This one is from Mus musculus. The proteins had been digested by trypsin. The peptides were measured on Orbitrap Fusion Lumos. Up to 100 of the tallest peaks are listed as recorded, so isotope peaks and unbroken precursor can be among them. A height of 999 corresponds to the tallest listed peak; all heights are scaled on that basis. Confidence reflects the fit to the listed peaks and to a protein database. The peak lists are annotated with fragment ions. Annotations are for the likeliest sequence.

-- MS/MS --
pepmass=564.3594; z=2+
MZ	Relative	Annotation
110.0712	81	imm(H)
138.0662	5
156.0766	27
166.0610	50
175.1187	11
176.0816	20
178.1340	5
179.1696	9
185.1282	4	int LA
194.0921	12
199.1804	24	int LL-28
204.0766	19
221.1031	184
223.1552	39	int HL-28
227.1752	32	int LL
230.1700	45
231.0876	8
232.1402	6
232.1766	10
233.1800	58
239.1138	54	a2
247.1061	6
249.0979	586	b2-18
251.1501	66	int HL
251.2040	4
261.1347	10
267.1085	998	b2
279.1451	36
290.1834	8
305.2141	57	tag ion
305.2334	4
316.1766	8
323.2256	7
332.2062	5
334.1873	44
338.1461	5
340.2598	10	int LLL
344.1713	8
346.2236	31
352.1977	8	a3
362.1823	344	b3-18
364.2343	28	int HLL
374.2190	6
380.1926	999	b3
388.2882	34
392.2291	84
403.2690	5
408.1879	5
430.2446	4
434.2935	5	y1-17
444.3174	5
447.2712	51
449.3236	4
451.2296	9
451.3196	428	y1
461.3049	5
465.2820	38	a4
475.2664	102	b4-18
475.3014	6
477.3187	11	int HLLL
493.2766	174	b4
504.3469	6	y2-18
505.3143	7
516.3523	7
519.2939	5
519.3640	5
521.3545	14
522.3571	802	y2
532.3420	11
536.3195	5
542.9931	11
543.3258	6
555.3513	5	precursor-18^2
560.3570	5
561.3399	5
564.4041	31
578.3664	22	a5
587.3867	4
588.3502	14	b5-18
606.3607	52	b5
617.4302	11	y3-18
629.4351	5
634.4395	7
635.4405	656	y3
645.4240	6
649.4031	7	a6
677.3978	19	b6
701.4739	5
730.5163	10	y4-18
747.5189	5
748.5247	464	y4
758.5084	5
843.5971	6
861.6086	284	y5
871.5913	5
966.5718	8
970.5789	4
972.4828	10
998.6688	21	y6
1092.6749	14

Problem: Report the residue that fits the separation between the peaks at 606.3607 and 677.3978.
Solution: The spacing comes out at 71.0371. That corresponds to alanine (A), residue mass 71.0371.

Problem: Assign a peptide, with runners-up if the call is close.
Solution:
  EHLLLAK[TMTpro], 99%

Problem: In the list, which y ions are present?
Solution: y1, y2, y3, y4, y5 and y6.

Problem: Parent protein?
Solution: Elongation factor Tu, mitochondrial (Tufm, Q8BFR5), residues 163 to 169.

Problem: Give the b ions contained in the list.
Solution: b2, b3, b4, b5 and b6.